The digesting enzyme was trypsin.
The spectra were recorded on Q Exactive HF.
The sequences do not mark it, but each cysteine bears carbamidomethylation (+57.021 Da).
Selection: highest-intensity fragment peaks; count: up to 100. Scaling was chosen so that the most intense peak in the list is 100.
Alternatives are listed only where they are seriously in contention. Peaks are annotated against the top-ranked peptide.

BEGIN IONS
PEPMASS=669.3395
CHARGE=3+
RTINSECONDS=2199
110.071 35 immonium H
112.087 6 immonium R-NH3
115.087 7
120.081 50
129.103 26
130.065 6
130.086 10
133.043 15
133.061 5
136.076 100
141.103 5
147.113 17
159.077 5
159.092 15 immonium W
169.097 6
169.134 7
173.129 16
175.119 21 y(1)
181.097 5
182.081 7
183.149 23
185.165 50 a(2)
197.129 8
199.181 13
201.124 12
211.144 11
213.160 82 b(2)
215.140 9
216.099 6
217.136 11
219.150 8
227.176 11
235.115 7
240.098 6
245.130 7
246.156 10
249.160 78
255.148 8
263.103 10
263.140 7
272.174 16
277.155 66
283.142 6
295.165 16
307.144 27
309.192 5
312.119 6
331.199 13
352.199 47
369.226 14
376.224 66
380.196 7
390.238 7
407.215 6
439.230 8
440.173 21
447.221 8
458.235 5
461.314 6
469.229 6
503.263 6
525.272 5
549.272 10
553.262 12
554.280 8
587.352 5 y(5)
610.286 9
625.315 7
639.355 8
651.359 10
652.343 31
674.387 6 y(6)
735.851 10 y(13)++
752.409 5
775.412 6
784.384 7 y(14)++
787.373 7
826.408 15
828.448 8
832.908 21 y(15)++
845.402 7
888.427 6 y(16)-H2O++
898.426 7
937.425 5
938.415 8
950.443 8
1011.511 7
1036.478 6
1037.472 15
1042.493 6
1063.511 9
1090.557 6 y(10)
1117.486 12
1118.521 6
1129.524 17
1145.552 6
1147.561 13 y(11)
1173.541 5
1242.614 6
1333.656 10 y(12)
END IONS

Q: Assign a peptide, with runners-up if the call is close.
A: VLEPPHWGADETSGLLER
Match confidence: near certain
Also possible: none in contention